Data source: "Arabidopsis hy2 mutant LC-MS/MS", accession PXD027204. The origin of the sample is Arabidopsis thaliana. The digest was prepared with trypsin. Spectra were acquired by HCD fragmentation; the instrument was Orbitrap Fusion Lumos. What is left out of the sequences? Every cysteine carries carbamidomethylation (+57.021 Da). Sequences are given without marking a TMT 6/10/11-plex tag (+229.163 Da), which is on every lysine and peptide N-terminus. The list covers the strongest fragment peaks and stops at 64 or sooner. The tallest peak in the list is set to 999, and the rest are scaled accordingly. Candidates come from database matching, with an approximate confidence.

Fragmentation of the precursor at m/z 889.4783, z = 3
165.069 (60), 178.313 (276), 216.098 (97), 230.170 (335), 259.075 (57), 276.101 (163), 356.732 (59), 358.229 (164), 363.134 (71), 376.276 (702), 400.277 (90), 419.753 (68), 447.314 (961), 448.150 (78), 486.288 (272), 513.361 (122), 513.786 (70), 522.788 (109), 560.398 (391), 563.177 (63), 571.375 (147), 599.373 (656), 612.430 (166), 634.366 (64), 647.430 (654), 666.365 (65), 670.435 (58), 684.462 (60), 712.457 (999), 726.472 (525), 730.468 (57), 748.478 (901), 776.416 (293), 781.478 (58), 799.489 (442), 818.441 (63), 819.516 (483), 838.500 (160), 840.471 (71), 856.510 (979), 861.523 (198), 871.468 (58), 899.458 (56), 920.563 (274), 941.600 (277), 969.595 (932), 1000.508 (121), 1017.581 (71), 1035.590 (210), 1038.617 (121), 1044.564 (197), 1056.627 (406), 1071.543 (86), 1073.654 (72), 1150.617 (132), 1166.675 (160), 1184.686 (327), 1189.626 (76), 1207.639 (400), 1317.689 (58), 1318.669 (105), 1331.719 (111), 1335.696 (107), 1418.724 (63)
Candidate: QQLISGISQM(ox)QGDDTATSLAK
Confidence: very high, 99%
Chemical formula: C106[13C]8H194N28[15N]2O40S | Monoisotopic mass: 2665.3998 Da | Precursor error: +5.0 ppm | Intensity explained: 80% | Bond coverage: 20 of 20 | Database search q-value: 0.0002 | Order not fixed by the main ion series: none
Fragment ions: 712.46: b4, 856.51: b6, 447.31: y2, 969.60: b7, 748.48: y5, 376.28: y1, 599.37: b3, 647.43: y4, 819.52: y6, 799.49: b5, 1056.63: b8, 1207.64: y10, 560.40: y3, 230.17: intact tag, 1184.69: b9, 941.60: a7, 920.56: y7, 486.29: b2, 1035.59: y8, 358.23: b1, 276.10: internal QM(ox), 1166.68: b9-H2O, 838.50: b6-H2O, 571.38: a3, 1150.62: y9, 1038.62: b8-H2O, 1331.72: b10, 1335.70: y11, 1318.67: y11-NH3, 216.10: internal SQ, 448.15: internal M(ox)QGD, 1189.63: y10-H2O, 363.13: internal SQM(ox), 1017.58: y8-H2O, 684.46: a4, 781.48: b5-H2O, 1317.69: y11-H2O, 730.47: y5-H2O